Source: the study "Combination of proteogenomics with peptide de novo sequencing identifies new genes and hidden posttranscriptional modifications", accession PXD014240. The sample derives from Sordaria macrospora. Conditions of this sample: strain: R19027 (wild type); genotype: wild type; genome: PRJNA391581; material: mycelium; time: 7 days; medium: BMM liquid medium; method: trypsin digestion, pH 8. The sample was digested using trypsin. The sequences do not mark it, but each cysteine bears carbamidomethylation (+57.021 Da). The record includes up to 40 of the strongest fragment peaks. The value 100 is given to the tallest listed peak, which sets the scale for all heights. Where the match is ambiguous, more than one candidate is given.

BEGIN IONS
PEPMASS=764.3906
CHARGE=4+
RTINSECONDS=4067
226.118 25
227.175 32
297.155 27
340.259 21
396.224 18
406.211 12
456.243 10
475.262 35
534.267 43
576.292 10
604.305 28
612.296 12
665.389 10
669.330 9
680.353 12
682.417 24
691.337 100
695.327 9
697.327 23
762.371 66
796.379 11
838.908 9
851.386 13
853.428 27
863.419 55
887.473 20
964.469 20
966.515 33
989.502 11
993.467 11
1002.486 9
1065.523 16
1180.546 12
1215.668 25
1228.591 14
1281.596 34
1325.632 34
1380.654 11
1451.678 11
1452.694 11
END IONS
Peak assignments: 475.262 = y4, 604.305 = y5 +E, 691.337 = y6 +S, 762.371 = y7 +A, 863.419 = y8 +T, 964.469 = y9 +T, 1065.523 = y10 +T, 1180.546 = y11 +D, 1281.596 = y12 +T, 1380.654 = y13 +V, 1451.678 = y14 +A, 838.908 = y16++ +PQ, 227.175 = b2 +II, 340.259 = b3 +L, 682.417 = b6 +LDN, 1215.668 = b11, 665.389 = b6-NH3, 226.118 = internal PQ, 297.155 = internal PQA, 396.224 = internal PQAV, 406.211 = internal NPPP, 456.243 = internal LLDN, 534.267 = internal PPPNQ, 612.296 = internal PQAVTD, 697.327 = internal PPPNQY
Candidates:
1) IILLDNPPPNQYPQAVTDTTTASETQAR: 0.99
Mods: none
Calculated monoisotopic mass: 3053.5306 Da
Precursor error: +0.9 ppm
Intensity explained: 74%
Cleavages seen: 16 of 27
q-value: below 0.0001
Taxon: Sordaria macrospora
Order not shown by the fragments: L4-N6, P7-Q11, P13-Q14, T25-R28